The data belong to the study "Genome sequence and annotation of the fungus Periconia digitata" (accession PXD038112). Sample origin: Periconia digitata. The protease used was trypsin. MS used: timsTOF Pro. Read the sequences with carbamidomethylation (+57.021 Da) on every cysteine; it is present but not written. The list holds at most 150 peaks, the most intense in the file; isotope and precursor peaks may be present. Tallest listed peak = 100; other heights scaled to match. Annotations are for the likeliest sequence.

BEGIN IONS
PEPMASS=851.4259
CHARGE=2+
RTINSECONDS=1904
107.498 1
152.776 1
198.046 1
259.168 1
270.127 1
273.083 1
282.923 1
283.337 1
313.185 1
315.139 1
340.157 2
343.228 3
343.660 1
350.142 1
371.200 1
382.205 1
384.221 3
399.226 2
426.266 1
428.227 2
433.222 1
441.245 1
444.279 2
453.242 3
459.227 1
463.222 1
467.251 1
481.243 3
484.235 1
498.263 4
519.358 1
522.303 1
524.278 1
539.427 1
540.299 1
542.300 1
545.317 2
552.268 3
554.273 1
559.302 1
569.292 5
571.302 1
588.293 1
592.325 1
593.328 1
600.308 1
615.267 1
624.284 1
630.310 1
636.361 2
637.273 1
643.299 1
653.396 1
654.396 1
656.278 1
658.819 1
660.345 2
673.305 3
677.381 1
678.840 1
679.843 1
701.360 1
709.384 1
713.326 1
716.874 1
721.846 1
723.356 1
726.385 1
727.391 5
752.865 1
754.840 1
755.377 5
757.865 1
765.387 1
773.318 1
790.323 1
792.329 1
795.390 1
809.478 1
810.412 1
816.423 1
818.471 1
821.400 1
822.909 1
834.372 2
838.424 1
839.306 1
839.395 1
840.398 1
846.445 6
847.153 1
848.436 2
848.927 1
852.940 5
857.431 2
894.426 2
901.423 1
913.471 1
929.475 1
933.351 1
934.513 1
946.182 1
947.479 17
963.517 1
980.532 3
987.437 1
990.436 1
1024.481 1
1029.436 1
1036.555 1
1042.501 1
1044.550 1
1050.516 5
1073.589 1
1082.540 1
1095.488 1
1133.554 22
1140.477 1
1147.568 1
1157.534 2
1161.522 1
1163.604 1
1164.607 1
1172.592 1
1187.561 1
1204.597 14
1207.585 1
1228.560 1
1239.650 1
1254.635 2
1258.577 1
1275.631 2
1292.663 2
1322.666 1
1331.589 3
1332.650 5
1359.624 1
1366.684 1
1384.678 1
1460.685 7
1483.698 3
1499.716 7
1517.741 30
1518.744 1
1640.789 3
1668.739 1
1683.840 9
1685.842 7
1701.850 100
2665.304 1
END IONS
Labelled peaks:
343.23  y3
444.28  y4
660.35  y6
947.48  y8
1133.55  y9
1204.60  y10
1275.63  y11
1332.65  y12
1517.74  y14
498.26  b6
569.29  b7
755.38  b8
1042.50  b10
1157.53  b11
1258.58  b12
1359.62  b13
426.27  y4-H2O
929.48  y8-H2O
1187.56  y10-NH3
721.85  y13-H2O^2
1499.72  y14-H2O
481.24  b6-NH3
552.27  b7-NH3
838.42  b9-H2O
839.40  b9-NH3
1024.48  b10-H2O
1701.85  parent
840.40  b9-NH3 13C
1518.74  y14 13C
Putative peptide: AIGQGAAWTWDTTPVK (confidence 99%)
Elemental formula: C78H116N20O23 | Calculated monoisotopic mass: 1700.8522 Da | Precursor mass error: -8.8 ppm | Intensity explained: 58% | Backbone bonds with an ion: 10 of 15 | From protein: Mitochondrial import inner membrane translocase subunit TIM44 (PDIGIT_LOCUS960, A0A9W4U5B5) | Species: Periconia digitata